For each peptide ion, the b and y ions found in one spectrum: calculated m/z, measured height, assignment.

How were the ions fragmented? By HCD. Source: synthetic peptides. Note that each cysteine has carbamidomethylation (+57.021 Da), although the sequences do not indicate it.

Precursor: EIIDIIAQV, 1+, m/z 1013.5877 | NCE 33
'243.134': 35 <b2>
'246.145': 4 <y2>
'356.218': 10 <b3>
'471.245': 100 <b4>
'584.329': 28 <b5>
'697.413': 3 <b6>

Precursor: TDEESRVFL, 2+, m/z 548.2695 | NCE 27
'132.102': 26 <y1>
'217.082': 100 <b2>
'279.170': 18 <y2>
'346.124': 11 <b3>
'409.188': 5 <b7++>
'621.372': 35 <y5>
'718.300': 11 <b6>
'750.414': 39 <y6>
'817.369': 34 <b7>
'879.457': 76 <y7>
'964.437': 20 <b8>
'994.484': 23 <y8>

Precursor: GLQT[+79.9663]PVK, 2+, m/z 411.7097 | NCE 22
'147.113': 25 <y1>
'171.113': 39 <b2>
'299.171': 8 <b3>
'326.657': 26 <y5++>
'343.234': 18 <y3>
'383.199': 36 <y6++>
'524.248': 16 <y4>
'652.307': 100 <y5>

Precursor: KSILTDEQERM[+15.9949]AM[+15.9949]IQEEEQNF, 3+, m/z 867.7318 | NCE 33
'166.086': 57 <y1>
'216.134': 16 <b2>
'280.129': 47 <y2>
'329.218': 24 <b3>
'408.188': 8 <y3>
'442.302': 25 <b4>
'543.350': 10 <b5>
'600.815': 5 <b10++>
'658.377': 23 <b6>
'674.332': 13 <b11++>
'709.851': 38 <b12++>
'783.369': 100 <b13++>
'787.420': 8 <b7>
'839.911': 52 <b14++>
'903.940': 50 <b15++>
'968.461': 25 <b16++>
'1032.982': 20 <b17++>
'1044.521': 9 <b9>
'1097.504': 11 <b18++>

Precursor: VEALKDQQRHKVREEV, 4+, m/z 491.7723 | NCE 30
'118.086': 1 <y1>
'229.118': 13 <b2>
'300.155': 1 <b3>
'380.222': 1 <y6++>
'436.909': 2 <y10+++>
'517.950': 11 <y12+++>
'526.802': 1 <y8++>
'555.645': 14 <y13+++>
'573.320': 2 <b14+++>
'579.324': 100 <y14+++>
'590.831': 1 <y9++>
'616.334': 47 <b15+++>
'622.338': 80 <y15+++>
'631.341': 3 <y5>
'654.860': 7 <y10++>
'656.361': 1 <b6>
'712.374': 14 <y11++>
'759.436': 1 <y6>
'776.421': 16 <y12++>
'832.963': 4 <y13++>